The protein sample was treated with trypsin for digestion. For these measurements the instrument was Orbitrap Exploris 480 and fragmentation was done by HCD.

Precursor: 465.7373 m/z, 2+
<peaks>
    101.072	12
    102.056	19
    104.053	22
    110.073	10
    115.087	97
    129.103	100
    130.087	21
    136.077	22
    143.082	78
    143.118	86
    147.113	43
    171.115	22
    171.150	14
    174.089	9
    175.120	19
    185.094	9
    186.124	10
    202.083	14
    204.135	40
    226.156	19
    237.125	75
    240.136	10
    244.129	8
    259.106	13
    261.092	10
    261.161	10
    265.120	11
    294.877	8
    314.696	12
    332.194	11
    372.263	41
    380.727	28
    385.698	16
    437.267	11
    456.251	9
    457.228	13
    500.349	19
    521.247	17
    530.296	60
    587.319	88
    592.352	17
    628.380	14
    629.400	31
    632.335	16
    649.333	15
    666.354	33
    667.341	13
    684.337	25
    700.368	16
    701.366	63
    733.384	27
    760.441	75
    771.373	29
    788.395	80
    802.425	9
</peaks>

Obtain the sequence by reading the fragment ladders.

Precursor record: m/z 465.7373 | charge 2+ | neutral mass 929.460 Da.

From a start of water plus a proton (19.018), the y ions read from the C-terminal end:
y1 147.113: +128.095 = K
y2 204.135: +57.022 = G
y3 332.194: +128.059 = Q
y5 530.296: +198.102 = a gap consistent with P + T
y6 587.319: +57.023 = G
y7 701.366: +114.047 = N
y8 788.395: +87.029 = S
From the final y ion to the whole peptide (MH+): 142.07 = a gap consistent with A + A

Together the steps give <142.07>SNG<198.102>QGK, with each open stretch written as its mass.

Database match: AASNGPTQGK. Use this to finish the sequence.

142.07 = AA (calculated 142.074)
198.102 = PT (calculated 198.100)
Calculated mass 929.457 Da; observed 929.460 Da.

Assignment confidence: 99%
Annotated peaks:
101.072 immonium Q
115.087 a2
129.103 y1-H2O
130.087 y1-NH3
143.082 b2
147.113 y1
174.089 int(SN-CO)
186.124 y2-H2O
202.083 int(SN)
204.135 y2
259.106 int(SNG)
332.194 y3
385.698 y8-H2O²⁺
457.228 precursor-NH3²⁺
530.296 y5
587.319 y6
684.337 y7-NH3
701.366 y7
771.373 y8-NH3
788.395 y8